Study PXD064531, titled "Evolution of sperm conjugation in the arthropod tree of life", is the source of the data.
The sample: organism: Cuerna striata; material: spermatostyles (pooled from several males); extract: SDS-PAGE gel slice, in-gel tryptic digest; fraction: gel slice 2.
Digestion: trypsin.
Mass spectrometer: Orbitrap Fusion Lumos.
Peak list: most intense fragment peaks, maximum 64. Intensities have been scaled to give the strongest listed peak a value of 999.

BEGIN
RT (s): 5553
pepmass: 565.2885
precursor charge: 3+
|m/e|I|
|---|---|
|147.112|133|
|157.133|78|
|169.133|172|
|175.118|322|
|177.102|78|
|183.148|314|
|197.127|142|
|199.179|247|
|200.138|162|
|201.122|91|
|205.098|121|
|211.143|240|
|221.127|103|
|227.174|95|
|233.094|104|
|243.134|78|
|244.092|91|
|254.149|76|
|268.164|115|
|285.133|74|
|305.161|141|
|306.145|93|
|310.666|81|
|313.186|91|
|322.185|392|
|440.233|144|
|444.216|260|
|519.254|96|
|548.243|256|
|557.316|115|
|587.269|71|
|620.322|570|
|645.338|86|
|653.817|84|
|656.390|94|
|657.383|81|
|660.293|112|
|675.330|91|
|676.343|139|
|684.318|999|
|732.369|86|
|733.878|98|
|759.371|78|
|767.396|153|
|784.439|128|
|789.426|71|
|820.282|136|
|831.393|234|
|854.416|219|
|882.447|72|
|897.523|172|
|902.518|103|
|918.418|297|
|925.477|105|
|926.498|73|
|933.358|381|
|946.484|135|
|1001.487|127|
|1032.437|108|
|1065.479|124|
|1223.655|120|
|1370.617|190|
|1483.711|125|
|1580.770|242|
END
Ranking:
- LPLGFTFSFPM[Oxidation]HQR (0.99)
Elemental formula: C80H116N20O19S
Explained intensity: 43%
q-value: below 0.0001
Protein match: Phosphotransferase (g.34411, A0A1B6FZ30)
Protein positions: 153-166
Measured neutral mass: 1692.844 Da
Annotated peaks:
684.32 → y5
620.32 → y5-CH4SO
175.12 → y1
183.15 → a2
918.42 → y7
1580.77 → y13
211.14 → b2
831.39 → y6
854.42 → y7-CH4SO
1370.62 → y11
440.23 → y3
1001.49 → y8-CH4SO
1483.71 → y12
1065.48 → y8
268.16 → int PLG
306.15 → int GFT
587.27 → y4